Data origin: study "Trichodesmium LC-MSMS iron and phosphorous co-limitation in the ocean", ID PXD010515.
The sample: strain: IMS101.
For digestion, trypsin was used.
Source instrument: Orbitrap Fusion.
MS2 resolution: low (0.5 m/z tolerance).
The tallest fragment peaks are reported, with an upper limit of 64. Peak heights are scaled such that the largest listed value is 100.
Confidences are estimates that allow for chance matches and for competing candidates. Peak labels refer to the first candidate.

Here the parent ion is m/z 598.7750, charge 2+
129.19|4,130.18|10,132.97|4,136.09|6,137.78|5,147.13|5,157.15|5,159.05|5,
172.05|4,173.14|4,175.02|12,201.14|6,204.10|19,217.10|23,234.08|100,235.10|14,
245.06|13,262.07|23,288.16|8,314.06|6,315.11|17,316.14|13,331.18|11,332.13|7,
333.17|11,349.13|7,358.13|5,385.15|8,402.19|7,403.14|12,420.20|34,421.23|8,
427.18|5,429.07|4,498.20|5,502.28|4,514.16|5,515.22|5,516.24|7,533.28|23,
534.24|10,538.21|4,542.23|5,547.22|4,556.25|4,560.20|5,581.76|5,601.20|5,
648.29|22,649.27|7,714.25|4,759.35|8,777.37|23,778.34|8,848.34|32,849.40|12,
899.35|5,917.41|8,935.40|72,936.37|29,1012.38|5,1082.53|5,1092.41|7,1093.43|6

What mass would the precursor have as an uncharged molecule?
That works out to 1195.535 Da: (m/z − 1.00728) × 2.

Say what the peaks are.
147.13 [y1] | 204.10 [y2] | 333.17 [y3] | 533.28 [y5] | 648.29 [y6] | 848.34 [y8] | 935.40 [y9] | 1082.53 [y10] | 262.07 [b2] | 349.13 [b3] | 315.11 [y3-18] | 515.22 [y5-18] | 516.24 [y5-17] | 917.41 [y9-18] | 245.06 [b2-17] | 331.18 [b3-18] | 234.08 [a2] | 403.14 [b4-17 or y4-17] | 420.20 [y4 or b4] | 777.37 [y7 or b7] | 534.24 [y5 M+1] | 649.27 [y6 M+1] | 849.40 [y8 M+1] | 936.37 [y9 M+1]

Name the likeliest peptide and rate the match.
1. NFSAEDLSEGK (high, 99%)

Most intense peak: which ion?
That's a2 at m/z 234.08, in other words the first 2 residues (NF), charge 1+, minus CO.